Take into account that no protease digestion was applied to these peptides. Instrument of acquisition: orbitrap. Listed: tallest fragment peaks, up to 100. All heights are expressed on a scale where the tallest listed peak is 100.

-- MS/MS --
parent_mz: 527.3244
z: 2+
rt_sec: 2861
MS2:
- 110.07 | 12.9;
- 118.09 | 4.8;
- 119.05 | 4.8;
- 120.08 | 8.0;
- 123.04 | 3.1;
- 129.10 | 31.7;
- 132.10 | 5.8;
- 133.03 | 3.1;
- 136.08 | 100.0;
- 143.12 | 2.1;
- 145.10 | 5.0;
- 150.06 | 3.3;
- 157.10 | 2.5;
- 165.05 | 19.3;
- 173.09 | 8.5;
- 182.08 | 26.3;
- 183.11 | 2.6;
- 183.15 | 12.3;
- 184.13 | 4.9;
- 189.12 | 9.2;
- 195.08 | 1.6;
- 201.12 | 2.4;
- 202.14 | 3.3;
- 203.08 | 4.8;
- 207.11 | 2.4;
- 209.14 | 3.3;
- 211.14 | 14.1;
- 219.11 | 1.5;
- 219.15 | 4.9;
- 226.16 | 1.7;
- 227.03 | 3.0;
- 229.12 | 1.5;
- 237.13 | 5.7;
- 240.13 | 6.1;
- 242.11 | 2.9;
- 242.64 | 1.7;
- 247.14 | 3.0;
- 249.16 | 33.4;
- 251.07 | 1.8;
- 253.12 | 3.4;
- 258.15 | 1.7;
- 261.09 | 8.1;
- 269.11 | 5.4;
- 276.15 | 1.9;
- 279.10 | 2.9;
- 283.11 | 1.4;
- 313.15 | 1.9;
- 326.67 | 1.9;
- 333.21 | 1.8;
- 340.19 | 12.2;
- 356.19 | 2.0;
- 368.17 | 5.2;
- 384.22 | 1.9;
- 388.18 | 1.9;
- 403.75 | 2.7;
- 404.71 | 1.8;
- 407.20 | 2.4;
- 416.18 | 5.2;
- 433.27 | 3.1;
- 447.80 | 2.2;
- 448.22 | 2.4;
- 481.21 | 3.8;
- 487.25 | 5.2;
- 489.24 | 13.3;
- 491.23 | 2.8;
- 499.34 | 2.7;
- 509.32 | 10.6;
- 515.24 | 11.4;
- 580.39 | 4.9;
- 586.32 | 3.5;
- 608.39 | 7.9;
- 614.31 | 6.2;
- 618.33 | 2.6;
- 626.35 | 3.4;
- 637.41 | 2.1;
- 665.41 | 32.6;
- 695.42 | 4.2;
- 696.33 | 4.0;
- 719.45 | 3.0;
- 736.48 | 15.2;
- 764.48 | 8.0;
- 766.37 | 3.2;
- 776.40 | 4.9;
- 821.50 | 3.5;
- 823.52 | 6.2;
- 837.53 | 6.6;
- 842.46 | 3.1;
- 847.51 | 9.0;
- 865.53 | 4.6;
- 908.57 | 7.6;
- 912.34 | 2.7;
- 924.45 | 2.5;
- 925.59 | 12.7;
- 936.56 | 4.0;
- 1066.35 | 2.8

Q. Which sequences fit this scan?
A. RPALAVGVTAV 99%

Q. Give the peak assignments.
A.
b7	665.41
a8	736.48
b5	509.32
y2	189.12
b9-H2O	847.51
b8	764.48
b6	608.39
a10	908.57
a9	837.53
b2-NH3	237.13
a6	580.39
y1	118.09
b9	865.53
b10	936.56
b9(2+)	433.27
a7	637.41
b7(2+)	333.21